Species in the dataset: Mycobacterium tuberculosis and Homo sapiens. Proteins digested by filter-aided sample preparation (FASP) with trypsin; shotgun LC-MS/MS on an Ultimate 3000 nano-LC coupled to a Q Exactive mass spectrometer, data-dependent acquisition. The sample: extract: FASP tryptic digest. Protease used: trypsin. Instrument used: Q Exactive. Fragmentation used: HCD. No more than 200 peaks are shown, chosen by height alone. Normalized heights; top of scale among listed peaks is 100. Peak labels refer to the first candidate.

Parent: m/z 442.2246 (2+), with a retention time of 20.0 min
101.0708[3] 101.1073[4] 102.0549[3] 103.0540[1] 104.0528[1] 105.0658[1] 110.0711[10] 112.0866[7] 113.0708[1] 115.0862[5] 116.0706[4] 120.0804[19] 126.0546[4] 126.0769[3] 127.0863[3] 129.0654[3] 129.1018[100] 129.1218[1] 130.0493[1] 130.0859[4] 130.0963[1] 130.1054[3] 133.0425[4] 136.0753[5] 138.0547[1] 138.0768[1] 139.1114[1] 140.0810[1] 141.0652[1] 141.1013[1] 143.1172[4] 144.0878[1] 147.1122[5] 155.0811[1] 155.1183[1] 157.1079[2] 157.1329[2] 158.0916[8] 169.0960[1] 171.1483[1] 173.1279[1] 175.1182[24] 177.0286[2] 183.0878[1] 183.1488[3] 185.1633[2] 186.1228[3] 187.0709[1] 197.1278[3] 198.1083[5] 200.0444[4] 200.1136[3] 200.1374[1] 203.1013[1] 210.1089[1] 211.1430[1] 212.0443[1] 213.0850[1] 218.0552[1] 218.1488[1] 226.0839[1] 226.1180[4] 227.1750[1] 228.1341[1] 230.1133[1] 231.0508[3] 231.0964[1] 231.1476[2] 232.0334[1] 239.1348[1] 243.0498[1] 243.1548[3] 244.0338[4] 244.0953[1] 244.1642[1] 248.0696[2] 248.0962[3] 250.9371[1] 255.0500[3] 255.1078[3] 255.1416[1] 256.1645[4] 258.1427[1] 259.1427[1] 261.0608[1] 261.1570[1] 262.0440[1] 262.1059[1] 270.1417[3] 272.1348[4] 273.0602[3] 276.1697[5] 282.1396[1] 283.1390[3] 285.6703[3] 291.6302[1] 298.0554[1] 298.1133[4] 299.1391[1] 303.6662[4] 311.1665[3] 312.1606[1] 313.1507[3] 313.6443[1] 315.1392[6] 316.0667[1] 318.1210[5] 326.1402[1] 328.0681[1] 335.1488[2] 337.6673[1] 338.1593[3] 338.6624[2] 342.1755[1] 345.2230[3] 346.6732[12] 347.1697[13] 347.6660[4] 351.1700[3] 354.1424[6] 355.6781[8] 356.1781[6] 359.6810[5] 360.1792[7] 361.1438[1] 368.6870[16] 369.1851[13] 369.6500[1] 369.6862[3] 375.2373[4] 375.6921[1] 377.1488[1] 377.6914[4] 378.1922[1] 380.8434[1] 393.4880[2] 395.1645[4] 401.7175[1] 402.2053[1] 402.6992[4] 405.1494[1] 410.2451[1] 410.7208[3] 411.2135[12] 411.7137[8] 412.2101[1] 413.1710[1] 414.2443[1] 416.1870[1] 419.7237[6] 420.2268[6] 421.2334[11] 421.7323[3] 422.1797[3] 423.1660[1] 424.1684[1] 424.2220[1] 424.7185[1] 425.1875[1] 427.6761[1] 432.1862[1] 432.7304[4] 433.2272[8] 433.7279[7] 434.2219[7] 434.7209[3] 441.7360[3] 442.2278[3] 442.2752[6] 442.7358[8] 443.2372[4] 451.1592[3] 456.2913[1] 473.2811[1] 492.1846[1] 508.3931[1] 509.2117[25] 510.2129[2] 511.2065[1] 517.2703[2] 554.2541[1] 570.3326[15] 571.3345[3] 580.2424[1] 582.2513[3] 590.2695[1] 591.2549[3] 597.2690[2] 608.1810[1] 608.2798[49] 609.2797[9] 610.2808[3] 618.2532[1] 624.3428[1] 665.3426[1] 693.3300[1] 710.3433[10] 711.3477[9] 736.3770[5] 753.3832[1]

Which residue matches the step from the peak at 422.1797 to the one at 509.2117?
The residue matching the gap of 87.0320 is serine (S), residue mass 87.0320.

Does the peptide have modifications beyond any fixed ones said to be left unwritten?
Yes, it has carbamidomethylation on C6.

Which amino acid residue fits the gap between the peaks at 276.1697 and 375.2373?
Peak-to-peak difference 99.0676; matches valine (V), residue mass 99.0684.

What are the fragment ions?
101.1073 imm. K, 112.0866 imm. R-NH3, 120.0804 imm. F, 133.0425 imm. C(cam), 157.1079 y_1-H2O, 158.0916 y_1-NH3, 175.1182 y_1, 255.1078 y_4(2+), 259.1427 b_2-NH3, 276.1697 b_2, 318.1210 y_2-NH3, 335.1488 y_2, 360.1792 y_6-NH3(2+), 368.6870 y_6(2+), 369.1851 y_6(2+) iso1, 369.6862 y_6(2+) iso2, 375.2373 b_3, 405.1494 y_3-NH3, 422.1797 y_3, 442.2278 p(2+), 492.1846 y_4-NH3, 509.2117 y_4, 510.2129 y_4 iso1, 590.2695 y_5-H2O, 591.2549 y_5-NH3, 608.2798 y_5, 609.2797 y_5 iso1, 610.2808 y_5 iso2, 736.3770 y_6

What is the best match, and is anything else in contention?
1. FKVSSC(cam)R | 0.99

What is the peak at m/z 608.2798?
m/z 608.2798, ion y_5, the last 5 residues (VSSCR), charge 1+.

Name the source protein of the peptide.
Integrin beta-2 (ITGB2, P05107, Homo sapiens), residues 28 to 34.